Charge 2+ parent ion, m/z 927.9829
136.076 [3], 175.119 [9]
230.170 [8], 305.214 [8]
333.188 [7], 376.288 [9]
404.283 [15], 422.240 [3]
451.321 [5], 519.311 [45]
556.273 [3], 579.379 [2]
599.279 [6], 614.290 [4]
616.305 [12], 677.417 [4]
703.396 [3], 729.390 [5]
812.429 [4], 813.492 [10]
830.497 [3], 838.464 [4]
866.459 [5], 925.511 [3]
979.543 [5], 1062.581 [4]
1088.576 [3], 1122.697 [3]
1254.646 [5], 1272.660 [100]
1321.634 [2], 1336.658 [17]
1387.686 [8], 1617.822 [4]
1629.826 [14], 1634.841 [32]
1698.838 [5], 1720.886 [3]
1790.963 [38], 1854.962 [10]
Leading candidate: [+304.2071]-VDPSYLM[+15.9949]LPGESAR
Match confidence: high, 99%
PTMs: a TMTpro tag on the N-terminus and oxidation on M7 | Formula: C75[13C]7H132N18[15N]2O26S | Calculated mass: 1853.9518 Da | Precursor mass error: -0.3 ppm | Explained intensity: 66% | Protein: Titin (TTN, Q8WZ42) | Species: Homo sapiens | Neutral mass: 1853.951 Da | Residues whose order the peaks leave open: P3-S4, P9-E11, S12-A13
Marked peaks:
136.076 [3] <immonium Y>, 175.119 [9] <y1>
230.170 [8] <?>, 305.214 [8] <tag ion>
333.188 [7] <y3>, 376.288 [9] <a1>
404.283 [15] <b1>, 422.240 [3] <?>
451.321 [5] <?>, 519.311 [45] <b2>
556.273 [3] <?>, 579.379 [2] <?>
599.279 [6] <y6-NH3>, 614.290 [4] <?>
616.305 [12] <y6>, 677.417 [4] <?>
703.396 [3] <b4>, 729.390 [5] <y7>
812.429 [4] <y8-CH4SO>, 813.492 [10] <?>
830.497 [3] <?>, 838.464 [4] <a5>
866.459 [5] <b5>, 925.511 [3] <y9-CH4SO>
979.543 [5] <b6>, 1062.581 [4] <b7-CH4SO>
1088.576 [3] <y10-CH4SO>, 1122.697 [3] <?>
1254.646 [5] <?>, 1272.660 [100] <y12-CH4SO>
1321.634 [2] <?>, 1336.658 [17] <y12>
1387.686 [8] <y13-CH4SO>, 1617.822 [4] <?>
1629.826 [14] <?>, 1634.841 [32] <?>
1698.838 [5] <?>, 1720.886 [3] <?>
1790.963 [38] <?>, 1854.962 [10] <prec>

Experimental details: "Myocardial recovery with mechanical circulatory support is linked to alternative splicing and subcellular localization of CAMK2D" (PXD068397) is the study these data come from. The specimen is from Homo sapiens. Proteins were cut into peptides with trypsin. Instrument of acquisition: Q Exactive HF-X. Charge deconvolution was applied to those fragments whose charge was readable.